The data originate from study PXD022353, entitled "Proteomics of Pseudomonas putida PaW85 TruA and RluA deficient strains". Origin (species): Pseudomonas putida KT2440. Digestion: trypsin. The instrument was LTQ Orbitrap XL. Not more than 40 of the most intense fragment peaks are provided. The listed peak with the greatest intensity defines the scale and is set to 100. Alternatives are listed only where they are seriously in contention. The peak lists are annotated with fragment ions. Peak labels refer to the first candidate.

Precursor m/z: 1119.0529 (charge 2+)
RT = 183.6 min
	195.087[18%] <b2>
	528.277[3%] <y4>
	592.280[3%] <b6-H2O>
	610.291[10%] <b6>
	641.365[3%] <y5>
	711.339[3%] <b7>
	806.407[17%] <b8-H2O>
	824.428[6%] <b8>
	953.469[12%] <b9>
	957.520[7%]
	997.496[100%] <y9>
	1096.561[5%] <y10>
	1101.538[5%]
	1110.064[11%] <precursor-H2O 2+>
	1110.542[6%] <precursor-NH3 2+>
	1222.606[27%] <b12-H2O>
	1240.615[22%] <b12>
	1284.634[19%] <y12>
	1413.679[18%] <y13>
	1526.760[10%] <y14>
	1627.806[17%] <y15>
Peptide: GHSQSLTLESTVPGSDLSFFK (90%)
Chemical formula: C99H153N25O34; Theoretical neutral mass: 2236.1012 Da; Matched intensity: 96%; Protein match: Outer membrane protein assembly factor BamA (bamA, Q88MH2); Protein positions: 581-601